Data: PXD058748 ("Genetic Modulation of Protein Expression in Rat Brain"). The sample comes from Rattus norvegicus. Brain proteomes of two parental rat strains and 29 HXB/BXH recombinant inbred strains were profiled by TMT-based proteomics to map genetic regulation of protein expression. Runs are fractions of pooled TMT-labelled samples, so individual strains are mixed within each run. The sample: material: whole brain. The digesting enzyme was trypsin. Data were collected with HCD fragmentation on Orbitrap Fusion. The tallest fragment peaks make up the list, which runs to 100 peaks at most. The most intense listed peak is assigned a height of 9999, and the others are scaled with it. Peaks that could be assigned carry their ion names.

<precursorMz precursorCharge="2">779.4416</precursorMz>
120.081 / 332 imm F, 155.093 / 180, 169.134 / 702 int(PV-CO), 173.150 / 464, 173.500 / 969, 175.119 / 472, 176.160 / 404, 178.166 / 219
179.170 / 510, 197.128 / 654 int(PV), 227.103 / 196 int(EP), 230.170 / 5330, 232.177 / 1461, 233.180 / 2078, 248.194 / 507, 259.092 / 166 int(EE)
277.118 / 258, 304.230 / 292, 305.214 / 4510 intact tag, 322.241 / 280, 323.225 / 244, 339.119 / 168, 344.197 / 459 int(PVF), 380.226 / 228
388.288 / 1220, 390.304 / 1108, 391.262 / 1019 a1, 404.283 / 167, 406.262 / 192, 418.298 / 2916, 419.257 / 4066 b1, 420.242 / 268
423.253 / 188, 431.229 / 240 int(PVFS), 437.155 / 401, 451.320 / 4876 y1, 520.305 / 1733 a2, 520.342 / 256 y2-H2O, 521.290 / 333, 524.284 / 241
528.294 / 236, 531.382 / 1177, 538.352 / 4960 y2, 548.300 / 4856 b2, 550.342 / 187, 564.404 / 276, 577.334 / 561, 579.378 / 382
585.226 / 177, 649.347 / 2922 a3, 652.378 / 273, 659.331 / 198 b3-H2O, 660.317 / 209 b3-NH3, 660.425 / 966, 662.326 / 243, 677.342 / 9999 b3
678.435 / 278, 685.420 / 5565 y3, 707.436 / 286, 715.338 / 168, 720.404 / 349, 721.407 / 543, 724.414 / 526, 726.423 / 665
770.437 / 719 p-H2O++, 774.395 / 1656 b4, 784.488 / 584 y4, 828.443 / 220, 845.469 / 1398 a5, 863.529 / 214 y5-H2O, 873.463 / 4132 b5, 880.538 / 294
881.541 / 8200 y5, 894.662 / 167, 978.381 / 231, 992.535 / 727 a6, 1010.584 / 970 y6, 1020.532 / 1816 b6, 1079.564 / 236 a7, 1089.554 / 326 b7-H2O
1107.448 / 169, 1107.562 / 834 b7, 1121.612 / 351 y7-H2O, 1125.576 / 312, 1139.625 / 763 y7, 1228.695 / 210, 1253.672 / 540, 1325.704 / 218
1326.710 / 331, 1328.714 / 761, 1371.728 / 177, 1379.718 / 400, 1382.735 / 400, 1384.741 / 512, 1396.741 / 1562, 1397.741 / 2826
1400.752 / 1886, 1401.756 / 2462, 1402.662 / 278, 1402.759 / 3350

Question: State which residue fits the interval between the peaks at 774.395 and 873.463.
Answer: The gap equals 99.068 and corresponds to valine (V), which has a residue mass of 99.068.

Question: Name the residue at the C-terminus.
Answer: K = lysine.

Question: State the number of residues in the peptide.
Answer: Residues: 8.

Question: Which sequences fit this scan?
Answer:
* [+304.2071]-NEEPVFSK[+304.2071] - 99%